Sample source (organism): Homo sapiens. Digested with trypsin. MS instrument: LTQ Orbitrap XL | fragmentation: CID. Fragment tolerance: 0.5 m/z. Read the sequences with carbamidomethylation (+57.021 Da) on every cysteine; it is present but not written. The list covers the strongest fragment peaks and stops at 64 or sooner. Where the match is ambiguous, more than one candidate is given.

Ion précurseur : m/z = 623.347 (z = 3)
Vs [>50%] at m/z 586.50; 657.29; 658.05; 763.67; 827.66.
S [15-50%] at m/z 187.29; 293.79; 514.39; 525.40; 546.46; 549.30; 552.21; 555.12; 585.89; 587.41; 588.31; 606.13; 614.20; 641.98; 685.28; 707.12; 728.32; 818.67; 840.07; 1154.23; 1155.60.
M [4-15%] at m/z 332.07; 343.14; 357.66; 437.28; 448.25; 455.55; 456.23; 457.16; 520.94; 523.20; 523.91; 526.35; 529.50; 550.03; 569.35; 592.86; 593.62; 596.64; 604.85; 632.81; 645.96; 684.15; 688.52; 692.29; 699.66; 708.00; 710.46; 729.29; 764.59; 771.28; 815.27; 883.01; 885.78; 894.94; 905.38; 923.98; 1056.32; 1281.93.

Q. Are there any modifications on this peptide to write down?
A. No, there is none to report.

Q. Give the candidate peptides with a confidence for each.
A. {"EVKVVESGGGLVQPGGSLR": "99%"}

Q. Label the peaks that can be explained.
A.
ion	m/z
y14^2+	657.29
y15^2+	707.12
b5	555.12
b13^2+	641.98
y6	585.89
b12	1154.23
y12^2+	549.30
y11^2+	520.94
b6	684.15
y13^2+	592.86
b7	771.28
b13-H2O^2+	632.81
y7^2+	357.66

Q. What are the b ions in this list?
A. b5, b6, b7, b12 and b13.

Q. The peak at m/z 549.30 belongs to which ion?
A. m/z 549.30 = y12^2+; the last 12 residues (GGGLVQPGGSLR), charge 2+.

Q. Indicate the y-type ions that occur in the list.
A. y6, y7, y11, y12, y13, y14 and y15.

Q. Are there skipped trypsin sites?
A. After K3; 1 in total.